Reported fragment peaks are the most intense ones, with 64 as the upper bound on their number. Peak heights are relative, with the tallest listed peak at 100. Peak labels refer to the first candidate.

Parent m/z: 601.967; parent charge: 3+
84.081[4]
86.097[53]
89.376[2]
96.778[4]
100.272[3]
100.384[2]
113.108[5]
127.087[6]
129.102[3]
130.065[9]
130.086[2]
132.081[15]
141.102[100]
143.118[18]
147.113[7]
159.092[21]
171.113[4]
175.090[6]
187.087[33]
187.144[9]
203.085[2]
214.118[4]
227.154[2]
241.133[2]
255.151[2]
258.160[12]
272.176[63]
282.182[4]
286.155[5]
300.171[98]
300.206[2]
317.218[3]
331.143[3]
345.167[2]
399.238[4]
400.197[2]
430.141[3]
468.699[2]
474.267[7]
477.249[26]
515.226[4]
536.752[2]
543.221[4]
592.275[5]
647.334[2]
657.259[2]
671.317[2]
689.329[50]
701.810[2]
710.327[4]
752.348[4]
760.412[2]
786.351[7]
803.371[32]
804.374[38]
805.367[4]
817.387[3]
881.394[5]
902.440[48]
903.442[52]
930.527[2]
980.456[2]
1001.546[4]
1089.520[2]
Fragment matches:
* 474.267 = y4
* 752.348 = y6
* 881.394 = y7
* 980.456 = y8
* 710.327 = y12++
* 817.387 = y14++
* 171.113 = b2
* 258.160 = y2-H2O
* 701.810 = y12-NH3++
* 143.118 = a2
* 86.097 = Imm-L/I
Best match: GITINTSHVEYDTPTR 0.90
Calculated monoisotopic mass: 1802.8799 Da
Share of listed intensity explained: 14%
Cleavages seen: 6 of 15
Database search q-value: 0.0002
Protein's organism: Escherichia coli
Observed mass: 1802.879 Da
Order not shown by the fragments: G1-I2, T3-I4, N5-H8, Y11-D12, T13-R16
Probably mixed in: LWVNPDC(cam)GLK/2 at m/z 601.31, with y1 147.113, b2 300.171, y3 317.218, b3 399.238, y4 477.249, y5 592.275, y7 803.371, y8 902.440

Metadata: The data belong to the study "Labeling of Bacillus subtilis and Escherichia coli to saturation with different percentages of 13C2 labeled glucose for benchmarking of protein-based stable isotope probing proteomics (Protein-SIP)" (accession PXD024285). Species in the dataset: Escherichia coli and Bacillus subtilis subsp. subtilis 6051-HGW. Conditions of this sample: strain: K12; material: cells; medium: M9 minimal medium with glucose; treatment: glucose-2-13C labeling; dose: 0% 13C2 glucose (natural abundance). Digestion enzyme: trypsin. These are HCD spectra acquired on Q Exactive Plus.